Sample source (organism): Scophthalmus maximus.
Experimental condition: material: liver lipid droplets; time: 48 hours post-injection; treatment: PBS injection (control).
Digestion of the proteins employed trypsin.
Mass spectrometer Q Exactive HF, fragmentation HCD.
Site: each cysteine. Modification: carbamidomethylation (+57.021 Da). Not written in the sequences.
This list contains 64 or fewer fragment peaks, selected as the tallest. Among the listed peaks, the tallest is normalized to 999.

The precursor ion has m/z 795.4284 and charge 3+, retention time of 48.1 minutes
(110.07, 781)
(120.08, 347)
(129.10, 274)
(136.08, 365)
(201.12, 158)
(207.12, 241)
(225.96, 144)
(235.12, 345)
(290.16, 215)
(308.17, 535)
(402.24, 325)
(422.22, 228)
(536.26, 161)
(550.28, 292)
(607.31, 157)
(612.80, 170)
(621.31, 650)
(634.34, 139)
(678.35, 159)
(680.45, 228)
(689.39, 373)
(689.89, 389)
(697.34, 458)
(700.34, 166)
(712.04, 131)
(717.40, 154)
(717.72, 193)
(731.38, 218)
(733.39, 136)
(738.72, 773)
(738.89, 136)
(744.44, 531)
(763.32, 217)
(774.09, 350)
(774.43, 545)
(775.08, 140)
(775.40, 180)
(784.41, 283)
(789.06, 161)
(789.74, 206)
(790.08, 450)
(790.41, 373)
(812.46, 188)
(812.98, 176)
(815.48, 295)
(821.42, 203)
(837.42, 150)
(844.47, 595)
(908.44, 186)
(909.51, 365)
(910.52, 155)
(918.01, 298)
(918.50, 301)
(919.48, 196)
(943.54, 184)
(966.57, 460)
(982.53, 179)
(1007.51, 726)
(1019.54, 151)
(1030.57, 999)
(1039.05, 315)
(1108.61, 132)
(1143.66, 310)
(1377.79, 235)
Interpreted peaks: y9 1030.57 | imm. H 110.07 | y19+++ 738.72 | b9 1007.51 | b11++ 621.31 | y15++ 844.47 | precursor-CH4SO+++ isotope 774.43 | b3 308.17 | y6 744.44 | y9-CH4SO 966.57 | b6 697.34 | y12++ isotope 689.89 | y12++ 689.39 | y16-NH3++ 909.51 | precursor-CH4SO+++ 774.09 | imm. F 120.08 | internal-PH 235.12 | y18++ 1039.05 | y10 1143.66 | y16++ 918.01 | y7 815.48 | b5 550.28 | internal-PH-CO 207.12 | y12 1377.79 | b4 422.22 | y6-CH4SO 680.45 | b3-H2O 290.16 | precursor-NH3+++ 789.74 | b8 908.44 | y8 943.54 | b11-NH3++ 612.80 | internal-IS 201.12
Putative IDs: {"AVHNQFPNVPHISQAPVLM(ox)LR": "confident"}
Cleavages seen: 12 of 20; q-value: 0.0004; Residues the ladder does not order: A1-V2, P7-N8, P10-H11, P16-R21